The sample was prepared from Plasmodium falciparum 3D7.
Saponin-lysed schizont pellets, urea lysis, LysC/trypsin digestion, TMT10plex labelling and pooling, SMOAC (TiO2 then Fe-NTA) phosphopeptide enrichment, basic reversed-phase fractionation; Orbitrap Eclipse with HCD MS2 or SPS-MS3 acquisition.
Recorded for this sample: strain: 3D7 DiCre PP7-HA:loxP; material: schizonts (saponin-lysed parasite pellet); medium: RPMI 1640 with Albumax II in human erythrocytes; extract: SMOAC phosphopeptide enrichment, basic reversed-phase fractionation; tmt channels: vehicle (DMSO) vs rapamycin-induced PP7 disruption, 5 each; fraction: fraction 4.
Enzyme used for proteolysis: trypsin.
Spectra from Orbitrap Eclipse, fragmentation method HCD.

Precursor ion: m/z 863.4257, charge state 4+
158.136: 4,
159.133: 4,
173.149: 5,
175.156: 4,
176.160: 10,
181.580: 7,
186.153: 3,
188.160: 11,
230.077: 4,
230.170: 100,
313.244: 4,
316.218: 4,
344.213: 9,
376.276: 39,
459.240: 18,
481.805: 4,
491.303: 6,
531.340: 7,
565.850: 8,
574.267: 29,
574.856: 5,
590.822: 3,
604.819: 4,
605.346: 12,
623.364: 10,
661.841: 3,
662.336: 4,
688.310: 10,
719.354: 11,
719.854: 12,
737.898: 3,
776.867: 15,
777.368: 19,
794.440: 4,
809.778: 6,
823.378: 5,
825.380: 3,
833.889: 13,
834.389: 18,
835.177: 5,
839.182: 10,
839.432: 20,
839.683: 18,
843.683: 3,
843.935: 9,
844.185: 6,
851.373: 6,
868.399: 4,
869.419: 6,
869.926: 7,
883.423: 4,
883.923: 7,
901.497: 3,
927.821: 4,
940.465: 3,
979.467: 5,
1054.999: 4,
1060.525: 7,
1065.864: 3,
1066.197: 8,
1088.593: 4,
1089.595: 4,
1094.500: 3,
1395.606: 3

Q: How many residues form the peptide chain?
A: 21 residues long.

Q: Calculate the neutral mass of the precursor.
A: Subtract 1.00728 from the m/z and multiply the result by 4: 3449.674 Da.

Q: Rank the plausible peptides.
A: [+229.1629]-NDDNYK[+229.1629]NDDNVINDDS[+79.9663]VK[+229.1629]NDK[+229.1629] 99%

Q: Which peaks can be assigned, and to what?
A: 230.170 is whole tag, 316.218 is a1, 344.213 is b1, 376.276 is y1, 459.240 is b2, 481.805 is y4++, 491.303 is y2, 531.340 is y5++, 565.850 is y6-H3PO4++, 574.267 is b3, 604.819 is b6++, 605.346 is y3, 623.364 is y7-H3PO4++, 661.841 is b7++, 688.310 is b4, 719.354 is b8++, 719.854 is b8++ isotope, 737.898 is y9-H3PO4++, 776.867 is b9++, 777.368 is b9++ isotope, 794.440 is y10-H3PO4++, 823.378 is a5, 825.380 is b10-NH3++, 833.889 is b10++, 834.389 is b10++ isotope, 851.373 is b5, 883.423 is b11++, 883.923 is b11++ isotope

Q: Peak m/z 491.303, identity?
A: Peak at m/z 491.303, assigned y2: the last 2 residues (DK), charge 1+.